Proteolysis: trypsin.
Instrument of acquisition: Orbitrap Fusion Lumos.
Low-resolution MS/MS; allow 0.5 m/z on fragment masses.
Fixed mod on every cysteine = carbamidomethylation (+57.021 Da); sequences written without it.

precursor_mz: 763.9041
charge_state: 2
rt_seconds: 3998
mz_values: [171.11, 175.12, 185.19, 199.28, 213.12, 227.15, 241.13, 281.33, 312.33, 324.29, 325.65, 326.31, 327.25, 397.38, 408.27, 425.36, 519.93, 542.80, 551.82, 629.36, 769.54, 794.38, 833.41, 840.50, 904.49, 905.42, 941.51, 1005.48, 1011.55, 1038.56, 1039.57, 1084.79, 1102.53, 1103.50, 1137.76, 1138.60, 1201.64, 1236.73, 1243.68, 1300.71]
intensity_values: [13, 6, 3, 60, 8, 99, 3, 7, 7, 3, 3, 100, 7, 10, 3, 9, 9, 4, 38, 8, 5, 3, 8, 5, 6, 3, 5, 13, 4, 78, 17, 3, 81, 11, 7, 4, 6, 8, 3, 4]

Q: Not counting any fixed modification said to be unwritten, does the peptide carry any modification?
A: Yes (oxidation on M9).

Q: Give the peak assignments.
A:
175.12,y1 +R
629.36,y5
833.41,y7 +GM[Oxidation]
904.49,y8 +A
1005.48,y9 +T
1102.53,y10 +P
551.82,y10²⁺
1201.64,y11 +V
1300.71,y12 +V
227.15,b2 +LI
326.31,b3 +V
425.36,b4 +V
542.80,y10-H2O²⁺
199.28,a2
397.38,a4
905.42,y8+i
1103.50,y10+i

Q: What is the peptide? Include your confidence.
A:
1) LIVVPTAGM[Oxidation]GFYSR	99%

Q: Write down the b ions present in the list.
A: b2, b3 and b4.